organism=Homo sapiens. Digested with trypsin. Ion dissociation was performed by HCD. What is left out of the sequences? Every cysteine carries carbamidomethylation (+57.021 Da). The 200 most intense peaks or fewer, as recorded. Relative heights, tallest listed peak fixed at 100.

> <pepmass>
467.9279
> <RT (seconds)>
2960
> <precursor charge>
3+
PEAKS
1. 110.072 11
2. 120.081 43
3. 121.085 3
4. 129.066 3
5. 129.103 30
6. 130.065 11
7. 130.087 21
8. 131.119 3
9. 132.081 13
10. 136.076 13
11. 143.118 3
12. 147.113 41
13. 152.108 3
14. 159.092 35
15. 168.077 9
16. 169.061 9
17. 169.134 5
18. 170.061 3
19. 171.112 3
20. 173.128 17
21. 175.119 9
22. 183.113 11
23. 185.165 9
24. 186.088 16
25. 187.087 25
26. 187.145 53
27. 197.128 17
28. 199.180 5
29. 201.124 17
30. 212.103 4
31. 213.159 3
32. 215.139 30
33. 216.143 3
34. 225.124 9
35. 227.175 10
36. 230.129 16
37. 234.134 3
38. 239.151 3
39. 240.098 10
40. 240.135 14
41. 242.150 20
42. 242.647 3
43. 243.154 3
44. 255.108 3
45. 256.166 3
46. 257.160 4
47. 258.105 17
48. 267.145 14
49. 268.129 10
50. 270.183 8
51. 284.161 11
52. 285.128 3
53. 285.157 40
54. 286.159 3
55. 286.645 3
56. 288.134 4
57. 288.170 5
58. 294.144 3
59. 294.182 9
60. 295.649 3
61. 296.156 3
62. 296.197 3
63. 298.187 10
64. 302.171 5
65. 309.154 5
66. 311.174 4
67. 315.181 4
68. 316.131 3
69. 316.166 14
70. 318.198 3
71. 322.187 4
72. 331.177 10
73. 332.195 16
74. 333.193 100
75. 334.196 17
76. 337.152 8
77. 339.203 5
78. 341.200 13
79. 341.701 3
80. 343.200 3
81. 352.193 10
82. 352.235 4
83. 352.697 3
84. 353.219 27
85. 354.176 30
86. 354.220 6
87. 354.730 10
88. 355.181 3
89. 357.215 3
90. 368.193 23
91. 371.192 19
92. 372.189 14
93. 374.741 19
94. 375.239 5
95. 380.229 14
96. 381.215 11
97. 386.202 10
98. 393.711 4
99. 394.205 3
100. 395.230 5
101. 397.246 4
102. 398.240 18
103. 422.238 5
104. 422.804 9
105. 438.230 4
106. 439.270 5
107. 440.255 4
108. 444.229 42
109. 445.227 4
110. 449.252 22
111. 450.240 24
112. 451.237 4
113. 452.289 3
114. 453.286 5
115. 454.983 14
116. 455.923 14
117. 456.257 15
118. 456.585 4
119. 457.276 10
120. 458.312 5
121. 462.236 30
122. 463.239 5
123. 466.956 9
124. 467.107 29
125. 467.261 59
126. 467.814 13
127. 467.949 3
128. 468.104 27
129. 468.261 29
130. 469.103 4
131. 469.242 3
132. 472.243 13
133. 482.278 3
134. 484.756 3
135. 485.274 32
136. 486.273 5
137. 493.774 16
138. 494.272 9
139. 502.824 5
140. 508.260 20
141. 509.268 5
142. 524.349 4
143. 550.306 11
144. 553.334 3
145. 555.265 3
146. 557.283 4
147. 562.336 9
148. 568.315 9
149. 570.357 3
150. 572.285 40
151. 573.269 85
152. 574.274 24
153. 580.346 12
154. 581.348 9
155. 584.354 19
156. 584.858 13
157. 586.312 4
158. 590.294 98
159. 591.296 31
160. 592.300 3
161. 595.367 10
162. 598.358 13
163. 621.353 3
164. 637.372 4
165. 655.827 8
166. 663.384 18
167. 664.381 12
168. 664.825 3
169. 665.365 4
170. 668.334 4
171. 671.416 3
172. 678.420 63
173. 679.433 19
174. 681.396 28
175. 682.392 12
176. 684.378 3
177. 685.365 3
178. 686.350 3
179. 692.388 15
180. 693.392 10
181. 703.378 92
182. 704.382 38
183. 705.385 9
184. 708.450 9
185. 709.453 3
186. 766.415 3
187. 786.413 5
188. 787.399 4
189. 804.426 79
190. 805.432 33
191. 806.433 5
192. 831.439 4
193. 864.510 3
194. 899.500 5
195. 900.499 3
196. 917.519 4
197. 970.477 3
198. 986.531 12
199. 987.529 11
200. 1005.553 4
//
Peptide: QGVISLTLQEWK (99%)
Mods: none
Theoretical neutral mass: 1400.7664 Da
Bond coverage: 10 of 11
Protein match: EP300-interacting inhibitor of differentiation 3 (EID3, Q8N140)
Species: Homo sapiens
Measured neutral mass: 1400.762 Da
Residues whose order the peaks leave open: Q1-G2
Fragment ions: 129.103 (y1-H2O), 130.087 (y1-NH3), 147.113 (y1), 159.092 (Imm-W), 168.077 (b2-H2O), 169.061 (b2-NH3), 173.128 (int IS-CO), 183.113 (int IS-H2O), 185.165 (int VI-CO), 186.088 (b2), 187.145 (int LT-CO), 197.128 (int LT-H2O), 201.124 (int IS), 213.159 (int VI), 215.139 (int LT), 216.143 (int LT 13C), 242.150 (int LQ), 243.154 (int LQ 13C), 257.160 (a3), 267.145 (b3-H2O), 268.129 (b3-NH3), 270.183 (int GVI), 284.161 (int SLT-H2O), 285.157 (b3), 286.159 (b3 13C), 286.645 (y4-H2O^2), 288.134 (int EW-CO), 295.649 (y4^2), 302.171 (int SLT), 315.181 (y2-H2O), 316.131 (int EW), 316.166 (y2-NH3), 333.193 (y2), 334.196 (y2 13C), 343.200 (int TLQ), 352.193 (y5^2), 352.697 (y5^2 13C), 357.215 (int GVIS), 371.192 (int LQE), 380.229 (b4-H2O), 381.215 (b4-NH3), 393.711 (y6-H2O^2), 394.205 (y6-NH3^2), 398.240 (b4), 444.229 (y3-H2O), 457.276 (a5), 462.236 (y3), 463.239 (y3 13C), 472.243 (int TLQE), 485.274 (b5), 486.273 (b5 13C), 493.774 (y8-H2O^2), 494.272 (y8-H2O^2 13C), 550.306 (y9-H2O^2), 572.285 (y4-H2O), 573.269 (y4-NH3), 574.274 (y4-NH3 13C), 580.346 (b6-H2O), 581.348 (b6-H2O 13C), 590.294 (y4), 591.296 (y4 13C), 592.300 (y4 13C2), 598.358 (b6), 681.396 (b7-H2O), 685.365 (y5-H2O), 686.350 (y5-NH3), 703.378 (y5), 704.382 (y5 13C), 705.385 (y5 13C2), 786.413 (y6-H2O), 787.399 (y6-NH3), 804.426 (y6), 805.432 (y6 13C), 806.433 (y6 13C2), 899.500 (y7-H2O), 900.499 (y7-H2O 13C), 917.519 (y7), 986.531 (y8-H2O), 987.529 (y8-H2O 13C)